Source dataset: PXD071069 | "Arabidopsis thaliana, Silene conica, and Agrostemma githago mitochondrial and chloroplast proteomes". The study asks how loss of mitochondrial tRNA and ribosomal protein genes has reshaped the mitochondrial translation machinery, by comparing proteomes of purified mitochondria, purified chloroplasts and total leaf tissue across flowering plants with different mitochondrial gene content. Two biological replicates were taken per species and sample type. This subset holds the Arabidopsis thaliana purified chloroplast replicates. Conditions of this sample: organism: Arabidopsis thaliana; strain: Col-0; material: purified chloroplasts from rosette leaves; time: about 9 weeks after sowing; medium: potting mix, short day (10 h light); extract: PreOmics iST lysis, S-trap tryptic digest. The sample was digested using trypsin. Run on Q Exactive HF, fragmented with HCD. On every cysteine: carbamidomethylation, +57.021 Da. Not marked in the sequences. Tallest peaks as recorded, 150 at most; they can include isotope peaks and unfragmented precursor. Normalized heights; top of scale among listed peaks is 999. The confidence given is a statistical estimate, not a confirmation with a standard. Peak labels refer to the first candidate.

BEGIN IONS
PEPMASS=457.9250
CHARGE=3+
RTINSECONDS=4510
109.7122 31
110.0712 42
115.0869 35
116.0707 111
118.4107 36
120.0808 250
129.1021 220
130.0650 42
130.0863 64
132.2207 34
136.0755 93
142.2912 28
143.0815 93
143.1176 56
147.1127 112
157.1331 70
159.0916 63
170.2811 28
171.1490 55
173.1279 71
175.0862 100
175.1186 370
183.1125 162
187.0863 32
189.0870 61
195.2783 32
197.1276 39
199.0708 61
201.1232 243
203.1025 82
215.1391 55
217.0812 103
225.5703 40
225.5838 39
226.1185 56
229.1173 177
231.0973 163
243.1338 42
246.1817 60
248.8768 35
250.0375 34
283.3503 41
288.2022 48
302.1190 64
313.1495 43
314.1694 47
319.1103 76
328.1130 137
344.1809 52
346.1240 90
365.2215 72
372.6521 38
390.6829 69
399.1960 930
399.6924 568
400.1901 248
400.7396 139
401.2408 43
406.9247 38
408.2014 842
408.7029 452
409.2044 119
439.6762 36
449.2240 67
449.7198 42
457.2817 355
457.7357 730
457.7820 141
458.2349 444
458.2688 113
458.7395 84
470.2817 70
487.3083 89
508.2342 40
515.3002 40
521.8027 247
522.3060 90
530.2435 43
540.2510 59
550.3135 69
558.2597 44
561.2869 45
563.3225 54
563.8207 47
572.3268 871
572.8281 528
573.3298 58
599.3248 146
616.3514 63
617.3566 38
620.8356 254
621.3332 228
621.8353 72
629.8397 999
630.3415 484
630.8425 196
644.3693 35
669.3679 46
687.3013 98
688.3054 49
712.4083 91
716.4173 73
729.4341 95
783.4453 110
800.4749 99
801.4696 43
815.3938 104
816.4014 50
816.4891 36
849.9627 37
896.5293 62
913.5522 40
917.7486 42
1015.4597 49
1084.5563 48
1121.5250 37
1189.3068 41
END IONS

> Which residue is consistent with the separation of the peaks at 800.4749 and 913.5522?
Here the gap is 113.0773, a match for leucine or isoleucine (L/I) with its residue mass of 113.0841.

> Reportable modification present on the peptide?
No, nothing to report.

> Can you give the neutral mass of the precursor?
In daltons, 1370.753, from (m/z − 1.00728) × 3.

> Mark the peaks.
175.12 (y1 +R), 487.31 (y4 +VGR), 616.35 (y5 +E), 729.43 (y6 +L), 365.22 (y6^2+), 800.47 (y7 +A), 400.74 (y7^2+), 913.55 (y8 +L), 521.80 (y9^2+ +E), 572.33 (y10^2+ +T), 629.84 (y11^2+ +D), 229.12 (b2 +ID), 599.32 (b11^2+), 470.28 (y4-NH3), 712.41 (y6-NH3), 783.45 (y7-NH3), 896.53 (y8-NH3), 563.32 (y10-H2O^2+), 620.84 (y11-H2O^2+), 201.12 (a2), 314.17 (int ELA), 328.11 (int DTE-H2O), 344.18 (int TEL), 346.12 (int DTE), 401.24 (y7^2+ M+1), 522.31 (y9^2+ M+1), 563.82 (y10-H2O^2+ M+1), 572.83 (y10^2+ M+1), 573.33 (y10^2+ M+2), 617.36 (y5 M+1), 621.33 (y11-H2O^2+ M+1), 621.84 (y11-H2O^2+ M+2), 630.34 (y11^2+ M+1), 630.84 (y11^2+ M+2)

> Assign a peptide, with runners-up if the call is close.
IDTELALEVGRR
Assignment confidence: very strong

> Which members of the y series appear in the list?
y1, y4, y5, y6, y7, y8, y9, y10 and y11.

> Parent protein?
Nicotinate-nucleotide pyrophosphorylase [carboxylating], chloroplastic (QPT, Q9ZU32, Arabidopsis thaliana), residues 333 to 344 (other genes whose proteins hold it: 2).

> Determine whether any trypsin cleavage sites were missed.
1; cleavage was missed after R11.